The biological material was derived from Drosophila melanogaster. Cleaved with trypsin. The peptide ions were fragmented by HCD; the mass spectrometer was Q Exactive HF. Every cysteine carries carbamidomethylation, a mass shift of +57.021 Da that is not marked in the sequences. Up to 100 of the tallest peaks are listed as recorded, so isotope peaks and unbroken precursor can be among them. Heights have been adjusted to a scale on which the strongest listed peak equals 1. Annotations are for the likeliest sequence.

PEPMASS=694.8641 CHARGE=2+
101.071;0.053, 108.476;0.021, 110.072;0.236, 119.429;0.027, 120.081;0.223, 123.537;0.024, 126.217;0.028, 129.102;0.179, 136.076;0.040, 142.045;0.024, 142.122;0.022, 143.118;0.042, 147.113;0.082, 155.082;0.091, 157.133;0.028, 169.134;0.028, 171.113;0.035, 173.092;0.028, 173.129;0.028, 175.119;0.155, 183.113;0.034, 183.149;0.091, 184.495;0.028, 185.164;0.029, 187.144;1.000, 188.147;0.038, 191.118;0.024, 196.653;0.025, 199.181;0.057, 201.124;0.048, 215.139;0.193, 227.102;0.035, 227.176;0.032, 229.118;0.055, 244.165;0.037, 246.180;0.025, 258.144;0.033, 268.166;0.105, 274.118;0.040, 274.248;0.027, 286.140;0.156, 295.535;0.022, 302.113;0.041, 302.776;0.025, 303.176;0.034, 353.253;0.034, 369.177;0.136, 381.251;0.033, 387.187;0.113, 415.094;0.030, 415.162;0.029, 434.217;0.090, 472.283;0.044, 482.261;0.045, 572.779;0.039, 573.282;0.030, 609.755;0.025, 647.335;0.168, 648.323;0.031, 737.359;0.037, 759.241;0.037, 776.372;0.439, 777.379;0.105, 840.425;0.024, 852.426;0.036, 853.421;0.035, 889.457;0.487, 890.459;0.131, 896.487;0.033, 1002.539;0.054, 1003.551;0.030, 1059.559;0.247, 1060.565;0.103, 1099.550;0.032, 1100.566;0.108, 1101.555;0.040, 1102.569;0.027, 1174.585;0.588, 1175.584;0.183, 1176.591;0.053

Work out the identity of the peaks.
175.119 is y(1), 303.176 is y(2), 434.217 is y(3), 647.335 is y(5), 776.372 is y(6), 889.457 is y(7), 1002.539 is y(8), 1059.559 is y(9), 1174.585 is y(10), 215.139 is b(2), 387.187 is b(4), 369.177 is b(4)-H2O, 482.261 is b(5)-H2O, 187.144 is a(2), 143.118 is internal GL-CO, 171.113 is internal GL, 199.181 is internal LI-CO, 201.124 is internal ID-CO, 227.176 is internal LI, 229.118 is internal ID, 286.140 is internal IDG, 101.071 is imm. Q, 188.147 is a(2) iso1, 777.379 is y(6) iso1, 890.459 is y(7) iso1, 1003.551 is y(8) iso1, 1060.565 is y(9) iso1, 1175.584 is y(10) iso1, 1176.591 is y(10) iso2

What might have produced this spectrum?
TIDGLIENVMQR (0.99)

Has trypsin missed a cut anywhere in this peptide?
Count: 0.